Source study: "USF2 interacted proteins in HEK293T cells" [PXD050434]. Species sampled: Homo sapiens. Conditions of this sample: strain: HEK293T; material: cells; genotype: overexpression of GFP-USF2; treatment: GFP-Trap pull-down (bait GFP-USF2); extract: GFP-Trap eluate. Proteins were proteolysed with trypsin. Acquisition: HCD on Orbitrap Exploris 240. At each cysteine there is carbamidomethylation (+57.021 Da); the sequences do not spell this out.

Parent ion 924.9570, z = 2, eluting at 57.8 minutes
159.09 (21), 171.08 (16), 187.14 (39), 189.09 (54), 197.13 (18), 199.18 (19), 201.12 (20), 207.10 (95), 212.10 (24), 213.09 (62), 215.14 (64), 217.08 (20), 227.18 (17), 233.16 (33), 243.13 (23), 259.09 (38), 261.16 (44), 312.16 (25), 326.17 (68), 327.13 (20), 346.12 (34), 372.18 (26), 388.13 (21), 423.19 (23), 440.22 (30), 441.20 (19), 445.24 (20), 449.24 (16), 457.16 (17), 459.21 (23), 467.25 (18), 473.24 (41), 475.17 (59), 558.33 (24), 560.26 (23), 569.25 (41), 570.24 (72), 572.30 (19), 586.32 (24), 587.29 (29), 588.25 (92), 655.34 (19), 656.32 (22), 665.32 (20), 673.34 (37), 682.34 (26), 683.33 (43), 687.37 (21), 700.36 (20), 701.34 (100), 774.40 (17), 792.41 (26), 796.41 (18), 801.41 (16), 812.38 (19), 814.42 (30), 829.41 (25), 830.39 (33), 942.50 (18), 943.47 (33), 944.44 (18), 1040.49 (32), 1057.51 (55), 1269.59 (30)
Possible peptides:
1. LSEEEILENPDLFLTS 99%
Elemental formula: C82H129N17O31 | Monoisotopic mass: 1847.9040 Da | Error: -2.5 ppm | Explained intensity: 58% | Precursor neutral mass: 1847.899 Da | Termini: one end was not made by the enzyme
Assignments:
189.09 → y2-H2O
201.12 → b2
207.10 → y2
312.16 → b3-H2O
326.17 → int(PDL)
327.13 → int(NPD)
346.12 → int(SEE)
372.18 → int(EEI)
388.13 → int(EEE)
440.22 → int(NPDL)
441.20 → b4-H2O
449.24 → y4-H2O
459.21 → b4
467.25 → y4
473.24 → int(PDLF)
475.17 → int(SEEE)
570.24 → b5-H2O
586.32 → int(PDLFL)
588.25 → b5
673.34 → a6
683.33 → b6-H2O
687.37 → int(PDLFLT)
701.34 → b6
774.40 → y7-H2O
792.41 → y7
796.41 → b7-H2O
814.42 → b7
943.47 → b8
1040.49 → b9-NH3
1057.51 → b9
1269.59 → b11